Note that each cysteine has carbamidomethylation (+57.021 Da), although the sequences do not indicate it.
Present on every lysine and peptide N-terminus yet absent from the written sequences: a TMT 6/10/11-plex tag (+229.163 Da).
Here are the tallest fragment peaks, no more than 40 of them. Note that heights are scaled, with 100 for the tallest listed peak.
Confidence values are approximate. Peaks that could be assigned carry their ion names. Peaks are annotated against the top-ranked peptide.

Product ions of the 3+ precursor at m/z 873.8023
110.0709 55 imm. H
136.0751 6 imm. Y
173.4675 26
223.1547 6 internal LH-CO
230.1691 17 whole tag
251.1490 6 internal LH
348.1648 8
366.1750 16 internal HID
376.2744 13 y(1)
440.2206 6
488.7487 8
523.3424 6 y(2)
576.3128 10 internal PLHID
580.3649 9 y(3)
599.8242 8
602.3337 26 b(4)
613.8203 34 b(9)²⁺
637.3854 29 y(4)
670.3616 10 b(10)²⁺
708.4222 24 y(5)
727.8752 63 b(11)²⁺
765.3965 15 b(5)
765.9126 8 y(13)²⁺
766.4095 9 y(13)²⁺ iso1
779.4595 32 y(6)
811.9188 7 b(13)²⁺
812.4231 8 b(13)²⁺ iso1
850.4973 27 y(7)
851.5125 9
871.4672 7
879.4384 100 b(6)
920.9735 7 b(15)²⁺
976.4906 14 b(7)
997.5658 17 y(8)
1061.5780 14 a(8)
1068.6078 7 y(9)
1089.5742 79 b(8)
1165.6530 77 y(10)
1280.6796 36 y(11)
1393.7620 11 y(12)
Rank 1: LSGDYNPLHIDPAFAAAGGFK
Certainty: 99%
Chemical formula: C116[13C]8H185N27[15N]2O33; Calculated mass: 2618.3899 Da; Precursor mass error: -1.8 ppm; Cleavages seen: 17 of 20; From protein: Peroxisomal hydratase-dehydrogenase-epimerase (CTHT_0039010, G0S3V4); Species: Chaetomium thermophilum; Measured neutral mass: 2618.385 Da; Order not fixed by the main ion series: L1-D4

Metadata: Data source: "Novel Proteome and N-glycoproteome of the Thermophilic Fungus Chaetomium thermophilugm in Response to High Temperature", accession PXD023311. Source organism: Thermochaetoides thermophila. Conditions of this sample: strain: CGMCC 3.17990; material: mycelium; medium: CCM medium; time: 3 days growth; temperature: 30, 50 and 55 °C mixed in one TMT set; fraction: 13. The protease used was trypsin. The fragmentation method was HCD, and the measurements were made on Q Exactive Plus.